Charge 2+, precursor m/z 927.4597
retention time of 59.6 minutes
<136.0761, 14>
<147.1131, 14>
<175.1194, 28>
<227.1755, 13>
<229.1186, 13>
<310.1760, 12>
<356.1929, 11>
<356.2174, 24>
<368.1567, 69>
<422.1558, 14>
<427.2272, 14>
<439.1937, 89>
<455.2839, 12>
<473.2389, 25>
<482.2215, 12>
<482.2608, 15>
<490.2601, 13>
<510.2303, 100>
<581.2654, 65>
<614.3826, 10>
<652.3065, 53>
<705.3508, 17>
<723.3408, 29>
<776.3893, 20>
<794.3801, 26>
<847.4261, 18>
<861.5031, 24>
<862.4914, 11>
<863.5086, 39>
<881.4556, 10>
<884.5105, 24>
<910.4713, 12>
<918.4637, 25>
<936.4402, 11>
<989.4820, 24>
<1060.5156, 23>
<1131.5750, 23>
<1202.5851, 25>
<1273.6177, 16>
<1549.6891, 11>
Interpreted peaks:
147.1131,y1
490.2601,y5
705.3508,y7
776.3893,y8
847.4261,y9
918.4637,y10
1131.5750,y13
368.1567,b3
439.1937,b4
510.2303,b5
581.2654,b6
652.3065,b7
723.3408,b8
794.3801,b9
473.2389,y5-17
1060.5156,b13-18
Peptide call: (pyro)-QQQAAAAAAAAAAASQQGSAK - 0.99
Modifications: cyclisation to pyroglutamate on the N-terminus
Organism: Homo sapiens
Precursor neutral mass: 1852.905 Da

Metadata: Sample origin: Homo sapiens. Recorded for this sample: clinical group: histologically normal; time: fetal; material: placenta; extract: basic reversed-phase peptide fractionation; method: basic reversed-phase fractionation, LTQ Orbitrap Elite; fraction: 15. The fragmentation method was HCD.